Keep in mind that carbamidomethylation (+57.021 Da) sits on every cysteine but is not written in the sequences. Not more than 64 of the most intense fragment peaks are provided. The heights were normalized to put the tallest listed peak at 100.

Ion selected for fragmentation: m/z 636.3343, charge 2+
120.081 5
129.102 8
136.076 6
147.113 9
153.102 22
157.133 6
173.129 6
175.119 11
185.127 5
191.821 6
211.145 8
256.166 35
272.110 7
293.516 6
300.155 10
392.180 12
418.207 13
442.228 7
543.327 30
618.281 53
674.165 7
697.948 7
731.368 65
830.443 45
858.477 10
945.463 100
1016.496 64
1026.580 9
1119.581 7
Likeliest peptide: AALADVLAEAGDR, confident, 99%
PTMs: none | Formula: C53H90N16O20 | Calculated monoisotopic mass: 1270.6517 Da | Error: +1.8 ppm | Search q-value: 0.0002 | Protein: Uncharacterized protein LOC113495910 (LOC113495910, A0A7E5VR09) | Neutral mass: 1270.654 Da
Ion assignments: 945.463 is y9, 731.368 is y7, 1016.496 is y10, 618.281 is y6, 830.443 is y8, 256.166 is b3, 418.207 is y4, 175.119 is y1, 300.155 is internal LAD, 442.228 is b5, 157.133 is internal AL-CO, 185.127 is internal AL

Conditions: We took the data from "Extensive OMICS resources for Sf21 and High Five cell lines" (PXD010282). The study covers Spodoptera frugiperda and Trichoplusia ni. The sample: strain: High Five; material: cells; extract: tryptic peptides, high pH reversed-phase prefractionated; method: MaxQuant Andromeda peak list, HCD FTMS. Cleaved with trypsin. Charge deconvolution was applied to those fragments whose charge was readable.